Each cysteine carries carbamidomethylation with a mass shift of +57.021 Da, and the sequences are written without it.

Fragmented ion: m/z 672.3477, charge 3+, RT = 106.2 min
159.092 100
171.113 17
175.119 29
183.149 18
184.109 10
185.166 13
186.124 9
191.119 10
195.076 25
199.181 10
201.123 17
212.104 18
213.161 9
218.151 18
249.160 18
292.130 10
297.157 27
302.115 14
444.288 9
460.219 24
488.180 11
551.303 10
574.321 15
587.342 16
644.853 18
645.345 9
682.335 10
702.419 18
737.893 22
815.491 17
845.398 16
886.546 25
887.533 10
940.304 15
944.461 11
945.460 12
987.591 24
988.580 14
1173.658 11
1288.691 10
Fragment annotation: 159.092 (W immonium) | 195.076 (b_2-NH3) | 886.546 (y_8) | 987.591 (y_9) | 737.893 (y_12++) | 644.853 (y_11++) | 702.419 (y_6) | 212.104 (b_2) | 218.151 (y_2) | 201.123 (y_2-NH3) | 815.491 (y_7) | 587.342 (y_10++) | 574.321 (y_5) | 302.115 (WD internal) | 1173.658 (y_10) | 1288.691 (y_11) | 184.109 (a_2)
Candidates:
  NPTDLWDWTALKENIAK	99%
Modifications: none; Error: +2.6 ppm; Share of listed intensity explained: 54%; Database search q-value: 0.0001; Protein match: Ribonucleoside-diphosphate reductase (101741714, A0A8R2ALM6); Protein positions: 581-597; Measured neutral mass: 2014.021 Da; Order not shown by the fragments: N1-P2, T3-L5, E13-I15, A16-K17

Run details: Material from Bombyx mori was analysed. Recorded for this sample: material: whole animal; time: egg, freshly laid (white); stage: egg. Proteins were proteolysed with trypsin. The spectra come from Orbitrap Exploris 480, and fragmentation was by HCD.